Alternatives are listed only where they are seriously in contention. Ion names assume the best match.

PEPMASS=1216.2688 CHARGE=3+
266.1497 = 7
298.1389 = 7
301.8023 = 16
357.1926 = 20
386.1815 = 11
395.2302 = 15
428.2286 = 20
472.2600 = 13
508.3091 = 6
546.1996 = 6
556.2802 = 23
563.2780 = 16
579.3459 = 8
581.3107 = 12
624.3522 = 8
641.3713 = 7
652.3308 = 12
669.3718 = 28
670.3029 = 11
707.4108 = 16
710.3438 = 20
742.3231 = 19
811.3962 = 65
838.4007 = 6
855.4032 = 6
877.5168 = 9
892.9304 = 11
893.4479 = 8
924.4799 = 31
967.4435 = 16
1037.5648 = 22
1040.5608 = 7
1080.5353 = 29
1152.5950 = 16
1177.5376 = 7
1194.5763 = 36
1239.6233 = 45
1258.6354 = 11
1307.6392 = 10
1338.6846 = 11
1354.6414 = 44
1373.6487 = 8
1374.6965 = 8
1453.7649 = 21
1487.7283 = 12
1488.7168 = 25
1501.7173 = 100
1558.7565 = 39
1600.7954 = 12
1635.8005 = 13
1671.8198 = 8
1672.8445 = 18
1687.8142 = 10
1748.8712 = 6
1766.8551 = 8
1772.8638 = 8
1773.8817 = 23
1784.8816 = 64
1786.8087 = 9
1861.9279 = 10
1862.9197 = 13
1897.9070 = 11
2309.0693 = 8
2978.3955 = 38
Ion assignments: 563.28 -> y5 | 710.34 -> y6 +F | 811.40 -> y7 +T | 924.48 -> y8 +I | 1037.56 -> y9 +L | 1152.60 -> y10 +D | 1239.62 -> y11 +S | 1354.64 -> y12 +D | 1501.72 -> y13 +F | 1600.80 -> y14 +V | 1687.81 -> y15 +S | 1784.88 -> y16 +P | 892.93 -> y16++ | 2978.40 -> y27 | 357.19 -> b3 +GLW | 428.23 -> b4 +A | 556.28 -> b5 +Q | 669.37 -> b6 +L | 1338.68 -> b12 | 1635.80 -> b15 +PAE | 1748.87 -> b16 +L | 1862.92 -> b17 +N | 1766.86 -> y16-H2O | 298.14 -> internal PAE | 386.18 -> internal WAQ
Best candidate: GLWAQLPTNDKNPAELNPSVFDSDLITFTTDAR (99%)
Modified residues: none
Theoretical neutral mass: 3645.7951 Da
Share of listed intensity explained: 56%
Source protein: Pyridoxamine 5'-phosphate oxidase Alr4036 family FMN-binding domain-containing protein (SMACR_01683, A0A8S9A4L1)
Precursor neutral mass: 3645.785 Da
Residues the ladder does not order: G1-W3, P7-N12, P13-E15, T29-R33
Probably mixed in: SEEEALTLANDSMYGLGAALFTK, 2+, precursor 1216.09. Ions: 395.23 -> y3 | 508.31 -> y4 | 579.35 -> y5 | 707.41 -> y7 | 877.52 -> y9 | 1487.73 -> y14 | 1558.76 -> y15

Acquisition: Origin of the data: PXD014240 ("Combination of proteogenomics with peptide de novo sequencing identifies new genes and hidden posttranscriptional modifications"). In terms of species, the sample is from Sordaria macrospora. Recorded for this sample: strain: R19027 (wild type); genotype: wild type; genome: PRJNA391581; material: mycelium; time: 7 days; medium: BMM liquid medium; method: trypsin digestion, pH 8. Proteins were cut into peptides with trypsin.